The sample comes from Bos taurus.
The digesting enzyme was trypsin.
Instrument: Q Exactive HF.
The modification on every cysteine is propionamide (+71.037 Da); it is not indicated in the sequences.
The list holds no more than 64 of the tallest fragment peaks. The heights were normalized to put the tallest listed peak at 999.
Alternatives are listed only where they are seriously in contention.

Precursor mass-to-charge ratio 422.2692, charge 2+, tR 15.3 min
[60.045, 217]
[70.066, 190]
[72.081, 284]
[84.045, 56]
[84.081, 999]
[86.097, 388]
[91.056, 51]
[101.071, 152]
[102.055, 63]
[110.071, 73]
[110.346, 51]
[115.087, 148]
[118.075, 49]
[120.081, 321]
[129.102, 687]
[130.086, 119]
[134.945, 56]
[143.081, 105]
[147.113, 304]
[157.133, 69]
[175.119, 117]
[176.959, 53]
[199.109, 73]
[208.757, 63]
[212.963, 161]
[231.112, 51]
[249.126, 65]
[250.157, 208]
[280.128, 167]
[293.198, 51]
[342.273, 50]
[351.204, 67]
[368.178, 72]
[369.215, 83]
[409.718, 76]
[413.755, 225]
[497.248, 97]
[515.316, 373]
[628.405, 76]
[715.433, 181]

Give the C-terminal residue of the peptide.
That is lysine (K).

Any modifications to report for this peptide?
No.

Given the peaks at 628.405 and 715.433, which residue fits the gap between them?
Spacing 87.028 -> serine (S), residue mass 87.032.

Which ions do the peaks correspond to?
y1: 147.113
y5: 515.316
y6: 628.405
y7: 715.433
y1-H2O: 129.102
y1-NH3: 130.086
b2-NH3: 199.109
p-NH3^2: 413.755
internal SIPA: 369.215
imm(S): 60.045
imm(P): 70.066
imm(K-NH3): 84.081
imm(L/I): 86.097

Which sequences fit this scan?
KSIPASLK 0.98

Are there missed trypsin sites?
It contains 1, located after K1.

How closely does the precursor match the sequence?
Calc. m/z 422.2686, error +1.5 ppm.